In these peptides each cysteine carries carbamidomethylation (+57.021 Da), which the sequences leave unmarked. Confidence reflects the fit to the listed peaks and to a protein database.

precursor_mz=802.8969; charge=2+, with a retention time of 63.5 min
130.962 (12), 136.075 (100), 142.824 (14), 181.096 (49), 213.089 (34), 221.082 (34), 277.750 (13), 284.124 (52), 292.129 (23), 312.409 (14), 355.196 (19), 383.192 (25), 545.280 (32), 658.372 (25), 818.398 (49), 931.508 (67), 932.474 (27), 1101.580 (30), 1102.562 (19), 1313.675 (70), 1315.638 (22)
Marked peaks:
136.075,imm. Y
213.089,internal PD
284.124,internal PDA
292.129,b2
383.192,internal PDAV
545.280,y6
658.372,y7
818.398,y8
1101.580,y11
1313.675,y13
Interpretation: YQPDAVLCIGQAGGR
Estimated probability: 0.90
Other possibilities: none
Modified residues: only the fixed ones | Mass error: +1.0 ppm | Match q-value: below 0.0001

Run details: Organisms in this study: Streptococcus pneumoniae TIGR4 and Streptococcus pneumoniae D39. Proteins were digested with trypsin. Acquisition was done on Q Exactive HF.